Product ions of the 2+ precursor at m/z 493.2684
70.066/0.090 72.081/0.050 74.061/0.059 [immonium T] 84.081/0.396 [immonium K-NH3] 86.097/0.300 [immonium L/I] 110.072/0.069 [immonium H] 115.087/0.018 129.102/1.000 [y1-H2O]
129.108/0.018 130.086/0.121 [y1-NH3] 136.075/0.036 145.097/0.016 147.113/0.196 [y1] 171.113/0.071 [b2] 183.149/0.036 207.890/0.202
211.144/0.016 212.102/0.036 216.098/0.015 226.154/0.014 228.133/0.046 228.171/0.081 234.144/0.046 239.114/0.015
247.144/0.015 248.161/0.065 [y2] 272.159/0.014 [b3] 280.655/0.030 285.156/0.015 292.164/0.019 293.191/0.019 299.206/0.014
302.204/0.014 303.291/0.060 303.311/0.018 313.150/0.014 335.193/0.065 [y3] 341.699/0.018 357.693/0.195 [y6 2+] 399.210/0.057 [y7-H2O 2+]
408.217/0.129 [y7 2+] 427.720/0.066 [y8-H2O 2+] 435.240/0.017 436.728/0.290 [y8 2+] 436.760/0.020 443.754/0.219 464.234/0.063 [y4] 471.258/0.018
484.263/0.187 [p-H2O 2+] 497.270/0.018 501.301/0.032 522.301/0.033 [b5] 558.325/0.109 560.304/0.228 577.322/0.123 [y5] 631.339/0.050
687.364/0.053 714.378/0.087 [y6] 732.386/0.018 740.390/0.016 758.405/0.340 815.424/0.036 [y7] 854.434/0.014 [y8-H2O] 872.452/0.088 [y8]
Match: IGTHLESTK
How sure: almost certain, 99%
Chemical formula: C42H72N12O15
Calculated monoisotopic mass: 984.5240 Da
Error: -1.8 ppm
Explained intensity: 64%
Observed mass: 984.522 Da
Stretches of unproven order: none

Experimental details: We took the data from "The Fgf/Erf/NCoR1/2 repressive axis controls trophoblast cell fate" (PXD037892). Organism(s): Mus musculus. The sample: strain: TSGFP trophoblast stem cell line; material: trophoblast stem cells; genotype: Tbl1x-3xFlag overexpression; treatment: PD0325901; dose: 3 µM; extract: anti-FLAG co-immunoprecipitation of nuclear extract, on-bead digest; method: Q Exactive HF. Peptides were produced with trypsin as the protease. The data were collected using HCD fragmentation.